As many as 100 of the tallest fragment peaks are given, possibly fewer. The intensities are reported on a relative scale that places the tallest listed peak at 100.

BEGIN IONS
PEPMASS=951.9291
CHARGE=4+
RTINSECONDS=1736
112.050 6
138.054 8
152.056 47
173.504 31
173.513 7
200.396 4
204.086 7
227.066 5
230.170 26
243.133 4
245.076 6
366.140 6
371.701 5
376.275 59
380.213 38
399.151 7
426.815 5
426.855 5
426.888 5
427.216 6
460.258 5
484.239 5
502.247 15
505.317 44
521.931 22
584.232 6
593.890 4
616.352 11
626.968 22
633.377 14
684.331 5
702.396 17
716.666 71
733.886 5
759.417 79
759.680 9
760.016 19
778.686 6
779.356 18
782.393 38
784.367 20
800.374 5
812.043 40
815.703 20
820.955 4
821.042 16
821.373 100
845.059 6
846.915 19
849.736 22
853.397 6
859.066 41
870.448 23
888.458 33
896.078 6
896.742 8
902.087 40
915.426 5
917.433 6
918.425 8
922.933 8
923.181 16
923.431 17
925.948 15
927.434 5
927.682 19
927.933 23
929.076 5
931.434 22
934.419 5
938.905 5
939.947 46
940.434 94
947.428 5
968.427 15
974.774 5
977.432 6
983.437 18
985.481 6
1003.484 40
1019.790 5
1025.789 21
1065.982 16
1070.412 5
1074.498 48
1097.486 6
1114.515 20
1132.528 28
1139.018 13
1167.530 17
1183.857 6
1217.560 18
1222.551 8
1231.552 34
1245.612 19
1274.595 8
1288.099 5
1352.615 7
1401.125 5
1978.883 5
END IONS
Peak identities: [(227.066, "int. ED-H2O"), (230.170, "cleaved tag"), (243.133, "int. LE"), (245.076, "int. ED"), (376.275, "y1"), (380.213, "y5-H3PO4(2+)"), (399.151, "int. EPGD"), (460.258, "b2"), (502.247, "y7-H3PO4(2+)"), (505.317, "y2"), (521.931, "b9(3+)"), (584.232, "int. PGDEGQ"), (616.352, "y3-NH3"), (626.968, "b12(3+)"), (633.377, "y3"), (702.396, "y4-H3PO4"), (716.666, "b15(3+)"), (759.417, "y5-H3PO4"), (759.680, "b16(3+)"), (760.016, "b16(3+) M+1"), (778.686, "b17(3+)"), (782.393, "b9(2+)"), (800.374, "y4"), (821.373, "b18(3+)"), (846.915, "b10(2+)"), (859.066, "b19(3+)"), (888.458, "y6-H3PO4"), (902.087, "b20(3+)"), (927.434, "parent-H3PO4(4+)"), (927.682, "parent-H3PO4(4+) M+1"), (927.933, "parent-H3PO4(4+) M+2"), (931.434, "b12-NH3(2+)"), (939.947, "b12(2+)"), (940.434, "b21(3+)"), (947.428, "parent-H2O(4+)"), (968.427, "y6-H2O"), (983.437, "b22(3+)"), (1003.484, "y7-H3PO4"), (1065.982, "b15-NH3(2+)"), (1074.498, "b15(2+)"), (1132.528, "y8-H3PO4"), (1139.018, "b16(2+)"), (1167.530, "b17(2+)"), (1222.551, "b18-H2O(2+)"), (1231.552, "b18(2+)"), (1245.612, "y9-H3PO4"), (1288.099, "b19(2+)"), (1352.615, "b20(2+)"), (1401.125, "b21-H2O(2+)")]
Hits:
1. (+229.16)-TEC(+57.02)EGK(+229.16)REDEGEPGDEGQLEDEGS(+79.97)QEK(+229.16)	0.99
PTMs: a TMT 6/10/11-plex tag on the N-terminus, carbamidomethylation on C3, a TMT 6/10/11-plex tag on K6, phosphorylation on S24 and a TMT 6/10/11-plex tag on K27
Mass error: -1.4 ppm
Protein: Transcription elongation factor A protein-like 3 (TCEAL3, Q969E4)
Species: Homo sapiens
Observed mass: 3803.687 Da

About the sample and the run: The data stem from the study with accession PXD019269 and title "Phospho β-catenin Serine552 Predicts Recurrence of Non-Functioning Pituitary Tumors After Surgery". The sample is from Homo sapiens. Conditions of this sample: material: pituitary tumour tissue; clinical group: non-functioning pituitary tumour; extract: TiO2 phosphopeptide enrichment; tmt channels: non-invasive/non-recurrent (126), invasive (127, 129), recurrent (130); fraction: bRPLC fraction 3. Cleavage enzyme: trypsin. Fragmentation was carried out by HCD, with LTQ Orbitrap as the instrument.